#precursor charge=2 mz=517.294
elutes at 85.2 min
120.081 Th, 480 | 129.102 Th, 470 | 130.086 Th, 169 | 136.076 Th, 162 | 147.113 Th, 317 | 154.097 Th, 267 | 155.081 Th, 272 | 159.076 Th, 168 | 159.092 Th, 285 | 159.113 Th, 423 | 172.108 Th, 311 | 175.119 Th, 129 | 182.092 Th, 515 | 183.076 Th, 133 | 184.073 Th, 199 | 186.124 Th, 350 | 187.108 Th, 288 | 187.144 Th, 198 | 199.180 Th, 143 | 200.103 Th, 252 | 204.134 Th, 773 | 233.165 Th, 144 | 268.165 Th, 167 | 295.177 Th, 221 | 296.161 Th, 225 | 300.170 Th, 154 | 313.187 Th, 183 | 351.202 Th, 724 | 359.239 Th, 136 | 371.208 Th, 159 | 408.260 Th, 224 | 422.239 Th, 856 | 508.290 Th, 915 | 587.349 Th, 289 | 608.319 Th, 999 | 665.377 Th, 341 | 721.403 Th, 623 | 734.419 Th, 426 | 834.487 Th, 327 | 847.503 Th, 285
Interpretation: QAILWAFGK
ID confidence: 0.99
Bonds covered: 7 of 8
From protein: Multifunctional tryptophan biosynthesis protein (A0A0F7SKP6)
Position in protein: 53-61
Taxon: Phaffia rhodozyma
Neutral mass: 1032.573 Da
Order not shown by the fragments: Q1-A2
Fragment ions:
ion	m/z
immonium F	120.08
y1-18	129.10
y1-17	130.09
y1	147.11
immonium W	159.09
a2	172.11
b2-18	182.09
b2-17	183.08
y2-18	186.12
y2-17	187.11
b2	200.10
y2	204.13
b3-18	295.18
b3-17	296.16
internal LW	300.17
b3	313.19
y3	351.20
internal LWA	371.21
b4-18	408.26
y4	422.24
precursor-18^2+	508.29
y5	608.32
b6-18	665.38
y6	721.40
y7	834.49

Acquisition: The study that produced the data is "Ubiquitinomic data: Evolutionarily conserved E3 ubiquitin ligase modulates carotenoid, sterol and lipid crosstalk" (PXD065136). The sample under study is from Phaffia rhodozyma. The study asks how the E3 ubiquitin ligase PTR1 regulates carotenoid, sterol and lipid metabolism in the astaxanthin-producing yeast Xanthophyllomyces dendrorhous. Ubiquitinated peptides from wild-type strain CBS 6938 cells were compared with those from a PTR1-disrupted mutant. Sample conditions: strain: CBS 6938; material: cells; time: 12 h culture; extract: K-ε-GG ubiquitin remnant peptide enrichment. Enzymatic digestion was performed using trypsin. Instrument = Q Exactive HF-X; fragmentation = HCD.